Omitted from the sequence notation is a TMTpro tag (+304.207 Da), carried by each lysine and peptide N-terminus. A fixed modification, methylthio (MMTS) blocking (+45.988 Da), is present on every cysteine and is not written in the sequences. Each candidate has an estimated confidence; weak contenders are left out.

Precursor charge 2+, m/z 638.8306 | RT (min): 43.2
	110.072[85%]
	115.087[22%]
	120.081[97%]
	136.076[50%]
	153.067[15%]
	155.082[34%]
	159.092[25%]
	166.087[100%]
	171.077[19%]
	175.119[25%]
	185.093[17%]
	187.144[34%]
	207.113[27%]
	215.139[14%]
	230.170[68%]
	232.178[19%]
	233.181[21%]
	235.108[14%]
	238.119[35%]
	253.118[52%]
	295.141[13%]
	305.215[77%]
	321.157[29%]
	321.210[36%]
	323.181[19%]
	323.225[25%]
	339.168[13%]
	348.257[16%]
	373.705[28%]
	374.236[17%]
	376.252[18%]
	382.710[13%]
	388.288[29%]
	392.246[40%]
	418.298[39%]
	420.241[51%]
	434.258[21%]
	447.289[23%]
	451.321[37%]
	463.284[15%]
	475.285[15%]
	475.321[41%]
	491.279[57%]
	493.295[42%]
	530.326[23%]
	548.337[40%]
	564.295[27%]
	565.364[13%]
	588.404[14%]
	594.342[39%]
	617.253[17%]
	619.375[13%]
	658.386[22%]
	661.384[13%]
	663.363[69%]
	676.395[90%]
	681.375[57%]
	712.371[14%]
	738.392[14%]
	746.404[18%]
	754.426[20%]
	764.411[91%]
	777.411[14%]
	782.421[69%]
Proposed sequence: STTSTIESF (0.99)
Monoisotopic mass: 1275.6519 Da
Precursor error: -4.1 ppm
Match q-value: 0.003
Protein: Luc7-like protein 3 (LUC7L3, O95232)
Protein positions: 174-182
Protein's organism: Homo sapiens
Cleavage: one end was not made by the enzyme
Order taken from the database: I6-E7
Peaks accounted for: y1 (166.087), y2 (253.118), b1 (392.246), b2 (493.295), b3 (594.342), b4 (681.375), b5 (782.421), y2-H2O (235.108), b2-H2O (475.285), b4-H2O (663.363), b5-H2O (764.411), a5 (754.426), F immonium (120.081), tag ion (305.215)

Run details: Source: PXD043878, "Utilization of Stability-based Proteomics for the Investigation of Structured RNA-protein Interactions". The sample under study is from Homo sapiens. Sample conditions: strain: LNCaP; material: nuclear lysate. enzyme=trypsin. Acquired on Orbitrap Exploris 480 with HCD.